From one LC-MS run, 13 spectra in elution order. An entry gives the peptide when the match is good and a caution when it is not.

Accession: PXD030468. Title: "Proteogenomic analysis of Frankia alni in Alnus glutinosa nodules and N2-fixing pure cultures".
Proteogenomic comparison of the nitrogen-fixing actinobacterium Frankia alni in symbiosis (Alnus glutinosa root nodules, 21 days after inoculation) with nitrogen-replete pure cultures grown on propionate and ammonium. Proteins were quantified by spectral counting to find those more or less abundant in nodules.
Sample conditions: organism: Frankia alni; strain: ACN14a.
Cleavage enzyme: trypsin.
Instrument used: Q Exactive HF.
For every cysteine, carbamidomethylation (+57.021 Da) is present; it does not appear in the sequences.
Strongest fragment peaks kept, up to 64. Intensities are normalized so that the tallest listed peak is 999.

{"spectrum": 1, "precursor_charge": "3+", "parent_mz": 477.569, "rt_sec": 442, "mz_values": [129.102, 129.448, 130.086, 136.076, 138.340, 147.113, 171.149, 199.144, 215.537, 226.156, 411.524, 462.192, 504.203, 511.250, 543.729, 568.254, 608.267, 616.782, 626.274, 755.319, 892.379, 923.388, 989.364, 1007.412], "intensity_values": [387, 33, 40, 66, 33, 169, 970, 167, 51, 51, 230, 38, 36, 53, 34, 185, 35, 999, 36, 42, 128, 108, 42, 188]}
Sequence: VVPKDHEDSNYK (prob. 99%)
Elemental formula: C62H95N17O22; Residues the ladder does not order: S9-Y11
Fragment annotation:
| m/z | ion |
|---|---|
| 129.10 | y1-H2O |
| 130.09 | y1-NH3 |
| 136.08 | immonium Y |
| 147.11 | y1 |
| 171.15 | a2 |
| 199.14 | b2 |
| 226.16 | internal-PK |
| 411.52 | y10+++ |
| 504.20 | y8++ |
| 511.25 | y4 |
| 568.25 | y9++ |
| 608.27 | y5-H2O |
| 616.78 | y10++ |
| 626.27 | y5 |
| 755.32 | y6 |
| 892.38 | y7 |
| 1007.41 | y8 |

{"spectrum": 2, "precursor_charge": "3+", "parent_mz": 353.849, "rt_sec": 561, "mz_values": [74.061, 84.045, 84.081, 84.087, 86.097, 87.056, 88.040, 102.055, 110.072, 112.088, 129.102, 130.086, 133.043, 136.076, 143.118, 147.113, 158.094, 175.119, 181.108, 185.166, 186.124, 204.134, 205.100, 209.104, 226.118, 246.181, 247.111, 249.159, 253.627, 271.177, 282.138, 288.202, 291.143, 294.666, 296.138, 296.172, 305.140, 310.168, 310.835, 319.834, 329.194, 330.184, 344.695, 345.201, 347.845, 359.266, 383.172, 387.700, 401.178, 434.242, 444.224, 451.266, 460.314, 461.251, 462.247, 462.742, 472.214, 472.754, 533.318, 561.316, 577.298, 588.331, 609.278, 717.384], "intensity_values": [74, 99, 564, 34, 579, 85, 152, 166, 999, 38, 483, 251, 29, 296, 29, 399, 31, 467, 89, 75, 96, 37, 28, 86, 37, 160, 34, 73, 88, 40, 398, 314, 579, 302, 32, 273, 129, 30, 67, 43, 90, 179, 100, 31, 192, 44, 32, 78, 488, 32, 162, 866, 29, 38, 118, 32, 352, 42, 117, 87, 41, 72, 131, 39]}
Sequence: ERDAHYLR (prob. 99%)
Elemental formula: C45H70N16O14; Residues the ladder does not order: none
Fragment annotation:
| m/z | ion |
|---|---|
| 84.05 | immonium E-H2O |
| 86.10 | immonium L/I |
| 88.04 | immonium D |
| 102.06 | a1 |
| 110.07 | immonium H |
| 112.09 | immonium R-NH3 |
| 136.08 | immonium Y |
| 158.09 | y1-NH3 |
| 175.12 | y1 |
| 181.11 | internal-AH-CO |
| 209.10 | internal-AH |
| 271.18 | y2-NH3 |
| 288.20 | y2 |
| 294.67 | y4++ |
| 296.14 | b5-H2O++ |
| 305.14 | b5++ |
| 310.84 | y7+++ |
| 330.18 | y5++ |
| 347.85 | precursor-H2O+++ |
| 383.17 | b3-H2O |
| 387.70 | y6++ |
| 401.18 | b3 |
| 434.24 | y3-NH3 |
| 444.22 | a4 |
| 451.27 | y3 |
| 472.21 | b4 |
| 588.33 | y4 |
| 609.28 | b5 |

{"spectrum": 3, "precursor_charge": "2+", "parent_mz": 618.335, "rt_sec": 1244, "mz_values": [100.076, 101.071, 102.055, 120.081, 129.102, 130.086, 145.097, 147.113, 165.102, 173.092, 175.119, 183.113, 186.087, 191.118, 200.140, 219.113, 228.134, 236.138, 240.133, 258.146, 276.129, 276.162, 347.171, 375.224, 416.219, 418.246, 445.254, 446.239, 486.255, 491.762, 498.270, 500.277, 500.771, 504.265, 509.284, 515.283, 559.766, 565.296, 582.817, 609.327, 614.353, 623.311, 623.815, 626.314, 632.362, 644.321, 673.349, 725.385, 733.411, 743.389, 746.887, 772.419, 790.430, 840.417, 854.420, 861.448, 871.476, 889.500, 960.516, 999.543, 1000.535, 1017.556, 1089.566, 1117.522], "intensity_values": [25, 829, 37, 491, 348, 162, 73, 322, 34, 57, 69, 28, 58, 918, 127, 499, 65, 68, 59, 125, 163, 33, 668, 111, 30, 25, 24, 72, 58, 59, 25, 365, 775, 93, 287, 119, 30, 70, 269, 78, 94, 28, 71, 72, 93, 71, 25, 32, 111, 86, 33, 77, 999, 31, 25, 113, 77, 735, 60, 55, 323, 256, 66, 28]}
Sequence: AFQVGTKEVEK (prob. 99%)
Elemental formula: C55H90N14O18; Residues the ladder does not order: none
Fragment annotation:
| m/z | ion |
|---|---|
| 101.07 | immonium Q |
| 102.06 | immonium E |
| 120.08 | immonium F |
| 129.10 | y1-H2O |
| 130.09 | y1-NH3 |
| 147.11 | y1 |
| 191.12 | a2 |
| 200.14 | internal-QV-CO |
| 219.11 | b2 |
| 228.13 | internal-QV |
| 258.15 | y2-H2O |
| 347.17 | b3 |
| 375.22 | y3 |
| 418.25 | a4 |
| 445.25 | y8++ |
| 446.24 | b4 |
| 486.26 | y4-H2O |
| 500.28 | y9-H2O++ |
| 500.77 | y9-NH3++ |
| 504.27 | y4 |
| 509.28 | y9++ |
| 582.82 | y10++ |
| 609.33 | precursor-H2O++ |
| 614.35 | y5-H2O |
| 632.36 | y5 |
| 733.41 | y6 |
| 772.42 | y7-H2O |
| 790.43 | y7 |
| 861.45 | b8 |
| 889.50 | y8 |
| 960.52 | b9 |
| 999.54 | y9-H2O |
| 1000.54 | y9-NH3 |
| 1017.56 | y9 |
| 1089.57 | b10 |

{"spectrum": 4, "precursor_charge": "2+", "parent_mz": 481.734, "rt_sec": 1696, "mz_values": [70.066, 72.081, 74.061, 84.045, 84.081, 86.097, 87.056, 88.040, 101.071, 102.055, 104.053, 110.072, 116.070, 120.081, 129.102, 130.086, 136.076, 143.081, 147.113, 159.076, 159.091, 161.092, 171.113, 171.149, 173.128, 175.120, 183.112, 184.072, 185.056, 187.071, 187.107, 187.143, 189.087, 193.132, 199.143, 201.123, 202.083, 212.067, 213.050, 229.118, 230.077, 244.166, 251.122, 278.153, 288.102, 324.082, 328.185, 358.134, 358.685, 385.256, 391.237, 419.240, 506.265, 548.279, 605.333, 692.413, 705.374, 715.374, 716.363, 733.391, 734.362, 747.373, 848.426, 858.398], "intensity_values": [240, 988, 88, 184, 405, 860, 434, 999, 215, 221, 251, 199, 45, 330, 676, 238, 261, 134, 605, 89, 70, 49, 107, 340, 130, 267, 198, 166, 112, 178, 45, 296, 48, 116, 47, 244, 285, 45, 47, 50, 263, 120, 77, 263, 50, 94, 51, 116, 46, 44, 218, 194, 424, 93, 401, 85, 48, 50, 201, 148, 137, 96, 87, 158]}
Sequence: NDQVDLMK (prob. 99%)
Elemental formula: C39H67N11O15S; Residues the ladder does not order: none
Fragment annotation:
| m/z | ion |
|---|---|
| 72.08 | immonium V |
| 84.05 | immonium Q-NH3 |
| 84.08 | immonium K-NH3 |
| 86.10 | immonium L/I |
| 87.06 | a1 |
| 88.04 | immonium D |
| 101.07 | immonium Q |
| 104.05 | immonium M |
| 129.10 | y1-H2O |
| 130.09 | y1-NH3 |
| 147.11 | y1 |
| 201.12 | internal-DL-CO |
| 202.08 | a2 |
| 212.07 | b2-H2O |
| 213.05 | b2-NH3 |
| 229.12 | internal-DL |
| 230.08 | b2 |
| 278.15 | y2 |
| 328.19 | internal-VDL |
| 358.13 | b3 |
| 358.69 | y6-NH3++ |
| 391.24 | y3 |
| 506.27 | y4 |
| 605.33 | y5 |
| 715.37 | y6-H2O |
| 716.36 | y6-NH3 |
| 733.39 | y6 |
| 848.43 | y7 |

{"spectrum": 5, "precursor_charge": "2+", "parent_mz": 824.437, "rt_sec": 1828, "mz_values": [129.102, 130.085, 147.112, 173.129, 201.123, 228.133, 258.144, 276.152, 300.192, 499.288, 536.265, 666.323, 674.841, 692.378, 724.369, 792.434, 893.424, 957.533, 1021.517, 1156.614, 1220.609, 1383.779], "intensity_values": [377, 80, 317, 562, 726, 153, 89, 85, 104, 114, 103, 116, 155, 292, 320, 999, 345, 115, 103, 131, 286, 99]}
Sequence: TVVQAQKLDEM(ox)LEK (prob. 99%)
Elemental formula: C70H122N18O25S; Residues the ladder does not order: T1-V2, L8-E10, M11-L12
Fragment annotation:
| m/z | ion |
|---|---|
| 129.10 | y1-H2O |
| 130.09 | y1-NH3 |
| 147.11 | y1 |
| 173.13 | a2 |
| 201.12 | b2 |
| 228.13 | internal-VQ |
| 258.14 | y2-H2O |
| 276.15 | y2 |
| 300.19 | b3 |
| 499.29 | b5 |
| 536.27 | y4 |
| 666.32 | y11-NH3++ |
| 674.84 | y11++ |
| 692.38 | y12-CH4SO++ |
| 724.37 | y12++ |
| 792.43 | precursor-CH4SO++ |
| 893.42 | y7 |
| 1021.52 | y8 |
| 1156.61 | y10-CH4SO |
| 1220.61 | y10 |

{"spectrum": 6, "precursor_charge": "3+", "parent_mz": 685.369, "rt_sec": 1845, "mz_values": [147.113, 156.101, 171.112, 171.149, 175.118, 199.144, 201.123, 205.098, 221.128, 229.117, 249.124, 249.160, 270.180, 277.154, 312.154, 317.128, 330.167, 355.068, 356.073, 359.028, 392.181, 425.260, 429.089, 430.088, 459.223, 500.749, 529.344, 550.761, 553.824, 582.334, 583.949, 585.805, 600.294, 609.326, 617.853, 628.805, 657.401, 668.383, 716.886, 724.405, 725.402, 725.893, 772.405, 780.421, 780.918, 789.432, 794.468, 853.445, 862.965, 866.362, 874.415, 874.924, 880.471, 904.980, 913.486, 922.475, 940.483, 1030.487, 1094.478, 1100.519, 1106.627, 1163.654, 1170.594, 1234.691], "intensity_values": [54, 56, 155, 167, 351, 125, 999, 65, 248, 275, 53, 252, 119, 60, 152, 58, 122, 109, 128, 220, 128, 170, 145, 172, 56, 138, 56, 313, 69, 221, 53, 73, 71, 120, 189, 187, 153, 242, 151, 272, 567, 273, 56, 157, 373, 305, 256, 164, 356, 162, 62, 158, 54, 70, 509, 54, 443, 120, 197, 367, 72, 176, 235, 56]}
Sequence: DITFQNTAGPSKHQAVALR (prob. 45%); DLTFQNTAGPSKHQAVALR (prob. 45%)
The I/L forms fit the peaks equally well.
Fragment annotation (best match):
| m/z | ion |
|---|---|
| 171.11 | internal-AV |
| 175.12 | y1 |
| 201.12 | a2 |
| 221.13 | internal-TF-CO |
| 229.12 | b2 |
| 249.12 | internal-TF |
| 312.15 | b3-H2O |
| 330.17 | b3 |
| 459.22 | b4-H2O |
| 529.34 | y5 |
| 553.82 | y10++ |
| 582.33 | y11++ |
| 609.33 | y17+++ |
| 617.85 | y12++ |
| 657.40 | y6 |
| 668.38 | y13++ |
| 716.89 | y14-NH3++ |
| 725.40 | y14++ |
| 780.42 | y15-H2O++ |
| 780.92 | y15-NH3++ |
| 789.43 | y15++ |
| 794.47 | y7 |
| 862.97 | y16++ |
| 874.92 | b17-H2O++ |
| 904.98 | y17-NH3++ |
| 913.49 | y17++ |
| 940.48 | b18++ |
| 1106.63 | y10 |
| 1163.65 | y11 |
| 1234.69 | y12 |

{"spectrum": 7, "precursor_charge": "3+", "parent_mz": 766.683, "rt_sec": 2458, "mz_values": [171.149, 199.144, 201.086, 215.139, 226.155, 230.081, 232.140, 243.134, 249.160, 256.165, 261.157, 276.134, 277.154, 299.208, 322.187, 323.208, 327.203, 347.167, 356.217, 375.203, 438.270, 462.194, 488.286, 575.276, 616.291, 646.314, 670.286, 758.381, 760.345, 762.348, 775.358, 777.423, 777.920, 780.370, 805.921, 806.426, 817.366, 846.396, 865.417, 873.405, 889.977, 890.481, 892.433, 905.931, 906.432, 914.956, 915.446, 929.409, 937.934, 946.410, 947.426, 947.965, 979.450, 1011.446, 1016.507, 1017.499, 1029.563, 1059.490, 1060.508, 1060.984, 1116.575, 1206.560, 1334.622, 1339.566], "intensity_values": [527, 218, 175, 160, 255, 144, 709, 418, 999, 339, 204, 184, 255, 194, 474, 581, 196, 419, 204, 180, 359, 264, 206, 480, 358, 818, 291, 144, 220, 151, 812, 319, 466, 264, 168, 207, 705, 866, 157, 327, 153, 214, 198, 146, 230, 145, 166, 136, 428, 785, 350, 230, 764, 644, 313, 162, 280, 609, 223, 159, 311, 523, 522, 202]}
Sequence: LYM(ox)EARPM(ox)EEGLAEAIDDGR (prob. 99%)
Elemental formula: C95H152N26O36S2; Residues the ladder does not order: L1-Y2, A5-R6, P7-E10, G19-R20
Fragment annotation:
| m/z | ion |
|---|---|
| 232.14 | y2 |
| 249.16 | a2 |
| 277.15 | b2 |
| 347.17 | y3 |
| 462.19 | y4 |
| 575.28 | y5 |
| 646.31 | y6 |
| 670.29 | b11++ |
| 762.35 | b13++ |
| 775.36 | y7 |
| 780.37 | b6 |
| 846.40 | y8 |
| 873.41 | y16++ |
| 905.93 | y17-CH4SO++ |
| 906.43 | y17-CH4SO++ isotope |
| 929.41 | y17-NH3++ |
| 937.93 | y17++ |
| 979.45 | y18-CH4SO++ |
| 1011.45 | y18++ |
| 1016.51 | y10 |
| 1339.57 | b11 |

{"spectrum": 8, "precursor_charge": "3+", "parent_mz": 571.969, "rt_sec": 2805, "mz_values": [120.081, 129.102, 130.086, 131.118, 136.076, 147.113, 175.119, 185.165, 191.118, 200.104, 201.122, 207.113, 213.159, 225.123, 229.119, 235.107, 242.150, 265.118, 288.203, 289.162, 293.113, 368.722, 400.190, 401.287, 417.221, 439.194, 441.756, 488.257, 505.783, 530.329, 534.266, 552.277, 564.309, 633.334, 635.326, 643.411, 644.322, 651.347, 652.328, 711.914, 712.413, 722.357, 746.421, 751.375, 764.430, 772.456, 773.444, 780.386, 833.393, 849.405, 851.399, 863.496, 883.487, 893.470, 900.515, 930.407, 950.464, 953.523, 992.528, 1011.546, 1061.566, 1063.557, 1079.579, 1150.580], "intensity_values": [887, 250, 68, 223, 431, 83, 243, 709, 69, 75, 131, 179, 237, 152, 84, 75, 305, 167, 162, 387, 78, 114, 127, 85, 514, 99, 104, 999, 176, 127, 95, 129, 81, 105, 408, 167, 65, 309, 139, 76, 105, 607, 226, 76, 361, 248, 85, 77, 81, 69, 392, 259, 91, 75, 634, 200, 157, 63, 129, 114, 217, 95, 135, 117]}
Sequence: VLVDHSIVESFAQGGR (prob. 99%)
Elemental formula: C75H120N22O24; Residues the ladder does not order: V1-L2, V3-D4
Fragment annotation:
| m/z | ion |
|---|---|
| 120.08 | immonium F |
| 175.12 | y1 |
| 185.17 | a2 |
| 200.10 | internal-AQ |
| 201.12 | internal-SI |
| 207.11 | internal-SF-CO |
| 213.16 | b2 |
| 229.12 | internal-VE |
| 235.11 | internal-SF |
| 289.16 | y3 |
| 400.19 | y4-NH3 |
| 417.22 | y4 |
| 439.19 | internal-VDHS |
| 488.26 | y5 |
| 564.31 | b5 |
| 633.33 | b6-H2O |
| 635.33 | y6 |
| 644.32 | y12++ |
| 651.35 | b6 |
| 722.36 | y7 |
| 746.42 | b7-H2O |
| 751.38 | y14++ |
| 764.43 | b7 |
| 833.39 | y8-H2O |
| 851.40 | y8 |
| 863.50 | b8 |
| 950.46 | y9 |
| 992.53 | b9 |
| 1061.57 | b10-H2O |
| 1063.56 | y10 |
| 1079.58 | b10 |
| 1150.58 | y11 |

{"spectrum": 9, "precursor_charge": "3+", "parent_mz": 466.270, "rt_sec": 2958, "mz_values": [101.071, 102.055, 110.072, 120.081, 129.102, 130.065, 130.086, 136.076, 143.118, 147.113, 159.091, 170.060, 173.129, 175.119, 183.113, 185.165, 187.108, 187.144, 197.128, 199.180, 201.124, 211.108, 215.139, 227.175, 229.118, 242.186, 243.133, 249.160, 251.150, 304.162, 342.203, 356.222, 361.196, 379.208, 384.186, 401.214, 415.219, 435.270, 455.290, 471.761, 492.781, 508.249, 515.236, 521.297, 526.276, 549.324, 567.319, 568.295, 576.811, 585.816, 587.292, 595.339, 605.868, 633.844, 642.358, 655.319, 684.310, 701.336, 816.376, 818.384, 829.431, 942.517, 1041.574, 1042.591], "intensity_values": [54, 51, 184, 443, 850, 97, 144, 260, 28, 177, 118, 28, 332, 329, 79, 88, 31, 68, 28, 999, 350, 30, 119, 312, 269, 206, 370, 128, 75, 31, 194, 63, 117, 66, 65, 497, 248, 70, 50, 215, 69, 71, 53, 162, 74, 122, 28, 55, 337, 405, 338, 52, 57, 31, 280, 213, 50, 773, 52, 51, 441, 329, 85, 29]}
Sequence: ILEVLKNWPER (prob. 99%)
Elemental formula: C65H105N17O17; Residues the ladder does not order: none
Fragment annotation:
| m/z | ion |
|---|---|
| 102.06 | immonium E |
| 159.09 | immonium W |
| 175.12 | y1 |
| 199.18 | a2 |
| 201.12 | internal-EV-CO |
| 211.11 | internal-EV-H2O |
| 215.14 | internal-LE-CO |
| 227.18 | b2 |
| 229.12 | internal-EV |
| 242.19 | internal-LK |
| 243.13 | internal-LE |
| 304.16 | y2 |
| 342.20 | internal-LEV |
| 356.22 | b3 |
| 384.19 | y3-NH3 |
| 401.21 | y3 |
| 415.22 | y6++ |
| 455.29 | b4 |
| 471.76 | y7++ |
| 521.30 | y8++ |
| 526.28 | internal-KNWP |
| 576.81 | y9-H2O++ |
| 585.82 | y9++ |
| 587.29 | y4 |
| 633.84 | y10-NH3++ |
| 642.36 | y10++ |
| 684.31 | y5-NH3 |
| 701.34 | y5 |
| 829.43 | y6 |
| 942.52 | y7 |
| 1041.57 | y8 |

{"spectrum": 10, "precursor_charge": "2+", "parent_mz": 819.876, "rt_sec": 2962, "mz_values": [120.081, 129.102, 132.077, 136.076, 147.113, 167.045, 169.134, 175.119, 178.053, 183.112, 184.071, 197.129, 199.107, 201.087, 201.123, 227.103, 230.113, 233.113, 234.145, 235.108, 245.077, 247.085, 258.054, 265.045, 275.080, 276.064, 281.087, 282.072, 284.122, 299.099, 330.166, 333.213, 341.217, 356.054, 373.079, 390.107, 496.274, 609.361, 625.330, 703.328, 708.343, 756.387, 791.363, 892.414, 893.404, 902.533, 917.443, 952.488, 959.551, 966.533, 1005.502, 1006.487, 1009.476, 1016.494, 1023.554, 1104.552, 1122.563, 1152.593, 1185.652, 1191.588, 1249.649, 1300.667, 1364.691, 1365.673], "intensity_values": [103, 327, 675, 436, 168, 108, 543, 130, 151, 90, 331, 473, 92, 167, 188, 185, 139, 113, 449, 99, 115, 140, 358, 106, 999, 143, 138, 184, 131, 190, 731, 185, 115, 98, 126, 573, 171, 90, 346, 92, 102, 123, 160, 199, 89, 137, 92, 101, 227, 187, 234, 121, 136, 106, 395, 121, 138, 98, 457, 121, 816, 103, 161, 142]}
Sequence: NCDPEGPLM(ox)LYVSK (prob. 99%)
Elemental formula: C70H111N17O24S2; Residues the ladder does not order: N1-C2, P7-M9
Fragment annotation:
| m/z | ion |
|---|---|
| 129.10 | y1-H2O |
| 136.08 | immonium Y |
| 147.11 | y1 |
| 234.15 | y2 |
| 247.09 | a2 |
| 258.05 | b2-NH3 |
| 275.08 | b2 |
| 284.12 | internal-PEG |
| 333.21 | y3 |
| 373.08 | b3-NH3 |
| 390.11 | b3 |
| 496.27 | y4 |
| 609.36 | y5 |
| 625.33 | y11++ |
| 902.53 | y8-CH4SO |
| 959.55 | y9-CH4SO |
| 966.53 | y8 |
| 1023.55 | y9 |
| 1152.59 | y10 |
| 1185.65 | y11-CH4SO |
| 1249.65 | y11 |

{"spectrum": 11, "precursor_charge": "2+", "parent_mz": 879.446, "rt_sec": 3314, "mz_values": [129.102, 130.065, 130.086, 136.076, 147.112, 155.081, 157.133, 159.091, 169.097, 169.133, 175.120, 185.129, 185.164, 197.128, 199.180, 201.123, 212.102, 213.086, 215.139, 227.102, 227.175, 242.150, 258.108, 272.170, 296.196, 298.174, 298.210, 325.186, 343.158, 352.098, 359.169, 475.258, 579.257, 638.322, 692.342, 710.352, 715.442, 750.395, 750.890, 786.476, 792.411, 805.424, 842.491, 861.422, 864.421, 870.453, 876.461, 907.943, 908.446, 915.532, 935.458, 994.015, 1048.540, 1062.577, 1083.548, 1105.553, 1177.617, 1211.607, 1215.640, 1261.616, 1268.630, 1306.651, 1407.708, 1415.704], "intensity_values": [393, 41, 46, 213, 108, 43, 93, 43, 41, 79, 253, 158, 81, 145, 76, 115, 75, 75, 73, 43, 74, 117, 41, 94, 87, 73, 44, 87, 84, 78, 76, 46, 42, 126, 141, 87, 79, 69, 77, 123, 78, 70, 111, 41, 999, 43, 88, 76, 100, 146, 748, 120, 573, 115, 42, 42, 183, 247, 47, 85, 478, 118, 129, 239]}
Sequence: LAGTFGYLAPEYAATGR (prob. 99%)
Elemental formula: C81H120N20O24; Residues the ladder does not order: L1-A2, P10-E11, A13-G16
Fragment annotation:
| m/z | ion |
|---|---|
| 136.08 | immonium Y |
| 157.13 | a2 |
| 169.10 | internal-AP |
| 175.12 | y1 |
| 185.13 | b2 |
| 227.10 | internal-PE |
| 242.15 | b3 |
| 325.19 | b4-H2O |
| 475.26 | y5 |
| 638.32 | y6 |
| 692.34 | b7-H2O |
| 710.35 | b7 |
| 805.42 | b8-H2O |
| 864.42 | y8 |
| 870.45 | precursor-H2O++ |
| 876.46 | b9-H2O |
| 935.46 | y9 |
| 1048.54 | y10 |
| 1211.61 | y11 |
| 1268.63 | y12 |
| 1407.71 | b14-H2O |
| 1415.70 | y13 |

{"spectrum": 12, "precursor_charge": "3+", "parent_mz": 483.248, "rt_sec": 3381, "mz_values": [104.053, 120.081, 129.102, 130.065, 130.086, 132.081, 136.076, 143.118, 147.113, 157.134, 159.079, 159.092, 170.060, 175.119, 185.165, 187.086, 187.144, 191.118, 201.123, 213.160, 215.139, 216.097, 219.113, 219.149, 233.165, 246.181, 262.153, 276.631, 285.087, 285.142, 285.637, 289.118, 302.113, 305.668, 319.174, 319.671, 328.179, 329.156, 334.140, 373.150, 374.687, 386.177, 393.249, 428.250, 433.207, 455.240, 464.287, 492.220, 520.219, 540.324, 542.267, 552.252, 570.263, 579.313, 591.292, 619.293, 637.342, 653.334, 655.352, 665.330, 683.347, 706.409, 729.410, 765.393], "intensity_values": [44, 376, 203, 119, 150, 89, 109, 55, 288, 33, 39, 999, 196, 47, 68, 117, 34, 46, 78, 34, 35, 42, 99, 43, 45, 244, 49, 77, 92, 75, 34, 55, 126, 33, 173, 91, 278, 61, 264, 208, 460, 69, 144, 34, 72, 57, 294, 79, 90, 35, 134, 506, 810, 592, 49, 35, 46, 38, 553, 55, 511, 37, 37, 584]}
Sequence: DGRGPSIWDAFVK (prob. 99%)
Elemental formula: C66H98N18O19; Residues the ladder does not order: D1-R3, P5-S6
Fragment annotation:
| m/z | ion |
|---|---|
| 120.08 | immonium F |
| 129.10 | y1-H2O |
| 130.09 | y1-NH3 |
| 147.11 | y1 |
| 159.09 | immonium W |
| 191.12 | internal-AF-CO |
| 201.12 | internal-SI |
| 219.11 | internal-AF |
| 246.18 | y2 |
| 276.63 | b6-H2O++ |
| 285.64 | b6++ |
| 302.11 | internal-WD |
| 329.16 | b3 |
| 334.14 | internal-DAF |
| 373.15 | internal-WDA |
| 374.69 | y6-NH3++ |
| 386.18 | b4 |
| 393.25 | y3 |
| 433.21 | internal-DAFV |
| 464.29 | y4 |
| 520.22 | internal-WDAF |
| 542.27 | a6 |
| 552.25 | b6-H2O |
| 570.26 | b6 |
| 579.31 | y5 |
| 655.35 | a7 |
| 665.33 | b7-H2O |
| 683.35 | b7 |
| 765.39 | y6 |

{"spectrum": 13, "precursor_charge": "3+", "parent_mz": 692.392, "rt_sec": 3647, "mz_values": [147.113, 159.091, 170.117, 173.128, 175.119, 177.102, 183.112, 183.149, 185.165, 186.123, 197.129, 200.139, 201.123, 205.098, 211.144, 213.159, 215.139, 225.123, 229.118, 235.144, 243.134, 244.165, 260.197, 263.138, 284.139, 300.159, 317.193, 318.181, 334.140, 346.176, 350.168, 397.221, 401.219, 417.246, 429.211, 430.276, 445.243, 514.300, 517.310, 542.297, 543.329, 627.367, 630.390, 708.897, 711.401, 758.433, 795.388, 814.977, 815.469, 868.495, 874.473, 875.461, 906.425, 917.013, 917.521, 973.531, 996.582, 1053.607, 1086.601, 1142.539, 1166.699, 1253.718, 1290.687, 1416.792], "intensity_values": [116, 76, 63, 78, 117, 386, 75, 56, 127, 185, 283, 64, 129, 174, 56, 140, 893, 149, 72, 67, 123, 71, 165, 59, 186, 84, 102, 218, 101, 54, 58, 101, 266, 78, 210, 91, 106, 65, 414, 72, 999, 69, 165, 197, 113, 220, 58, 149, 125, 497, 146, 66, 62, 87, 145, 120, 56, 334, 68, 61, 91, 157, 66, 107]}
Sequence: EIGFIVYSIGKPLDPWLK (prob. 99%)
Elemental formula: C102H155N21O25; Residues the ladder does not order: E1-I2, P12-D14, P15-W16
Fragment annotation:
| m/z | ion |
|---|---|
| 147.11 | y1 |
| 159.09 | immonium W |
| 173.13 | internal-SI-CO |
| 177.10 | internal-GF-CO |
| 183.11 | internal-SI-H2O |
| 183.15 | internal-PL-CO |
| 185.17 | internal-IV-CO |
| 186.12 | internal-GK |
| 201.12 | internal-SI |
| 205.10 | internal-GF |
| 211.14 | internal-PL |
| 213.16 | internal-IV |
| 215.14 | a2 |
| 225.12 | b2-H2O |
| 229.12 | internal-LD |
| 235.14 | internal-VY-CO |
| 243.13 | b2 |
| 260.20 | y2 |
| 263.14 | internal-VY |
| 284.14 | internal-PW |
| 300.16 | b3 |
| 318.18 | internal-IGF |
| 397.22 | internal-PWL |
| 429.21 | b4-H2O |
| 542.30 | b5-H2O |
| 543.33 | y4 |
| 627.37 | y11++ |
| 708.90 | y12++ |
| 758.43 | y13++ |
| 814.98 | y14++ |
| 868.50 | y7 |
| 917.01 | y16++ |
| 917.52 | y16++ isotope |
| 996.58 | y8 |
| 1053.61 | y9 |
| 1166.70 | y10 |
| 1253.72 | y11 |
| 1416.79 | y12 |